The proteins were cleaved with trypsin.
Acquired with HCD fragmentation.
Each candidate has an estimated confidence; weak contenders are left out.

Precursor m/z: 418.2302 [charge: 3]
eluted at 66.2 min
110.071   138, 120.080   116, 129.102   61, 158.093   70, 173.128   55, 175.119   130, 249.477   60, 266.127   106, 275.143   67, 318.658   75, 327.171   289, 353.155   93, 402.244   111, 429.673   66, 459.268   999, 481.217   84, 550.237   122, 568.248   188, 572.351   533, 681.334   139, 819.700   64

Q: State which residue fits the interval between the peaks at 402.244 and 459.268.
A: The gap is 57.024, which matches glycine (G), residue mass 57.021.

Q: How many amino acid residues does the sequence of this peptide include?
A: It has 11 residues.

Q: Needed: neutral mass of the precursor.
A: With 1.00728 as the proton mass, (m/z − 1.00728) × 3 = 1251.669 Da.

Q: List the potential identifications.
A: SQHQSLLGNIR [very high]

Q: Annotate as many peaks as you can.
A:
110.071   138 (immonium H), 120.080   116 (none), 129.102   61 (none), 158.093   70 (y1-NH3), 173.128   55 (none), 175.119   130 (y1), 249.477   60 (none), 266.127   106 (internal-QH), 275.143   67 (none), 318.658   75 (none), 327.171   289 (none), 353.155   93 (b3), 402.244   111 (y3), 429.673   66 (none), 459.268   999 (y4), 481.217   84 (b4), 550.237   122 (b5-H2O), 568.248   188 (b5), 572.351   533 (y5), 681.334   139 (b6), 819.700   64 (none)

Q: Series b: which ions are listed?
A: b3, b4, b5 and b6.